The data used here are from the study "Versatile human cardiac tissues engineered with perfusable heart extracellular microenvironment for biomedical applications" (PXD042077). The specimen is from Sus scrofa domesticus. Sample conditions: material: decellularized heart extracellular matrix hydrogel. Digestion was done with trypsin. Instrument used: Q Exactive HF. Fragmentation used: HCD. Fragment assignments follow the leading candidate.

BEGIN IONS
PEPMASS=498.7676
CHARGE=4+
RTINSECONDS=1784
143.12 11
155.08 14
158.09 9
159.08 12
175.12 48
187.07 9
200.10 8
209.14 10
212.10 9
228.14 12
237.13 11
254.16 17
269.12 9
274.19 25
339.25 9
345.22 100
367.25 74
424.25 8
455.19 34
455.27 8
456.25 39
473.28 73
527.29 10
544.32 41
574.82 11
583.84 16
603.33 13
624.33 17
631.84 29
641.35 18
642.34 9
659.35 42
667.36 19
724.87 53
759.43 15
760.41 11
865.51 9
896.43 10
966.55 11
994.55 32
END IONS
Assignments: y3 345.22, b3 367.25, y4 473.28, b14(2+) 724.87, y1 175.12, y6 659.35, y5 544.32, y4-NH3 456.25, int PGGGAD 455.19, b8 994.55, b12(2+) 631.84, y2 274.19, b13(2+) 667.36, b2 254.16, b5 624.33, int PG 155.08, b11(2+) 603.33, int AD-CO 159.08, a8 966.55, b10(2+) 574.82, b2-NH3 237.13, y5-NH3 527.29, a3 339.25, int PGGG 269.12, int AD 187.07, b7 865.51, y1-NH3 158.09, int PGG 212.10, b7-H2O(2+) 424.25, int AQ 200.10
Candidate peptides:
#1 RPIPC[Carbamidomethyl]KLEPGGGADAQAVR - almost certain
Mods: carbamidomethylation on C5
Elemental formula: C84H142N28O26S
Calculated mass: 1991.0371 Da
Bonds covered: 14 of 18
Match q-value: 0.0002
Observed mass: 1991.041 Da
Residues the ladder does not order: R1-P2, P4-C5, K6-L7, P9-G10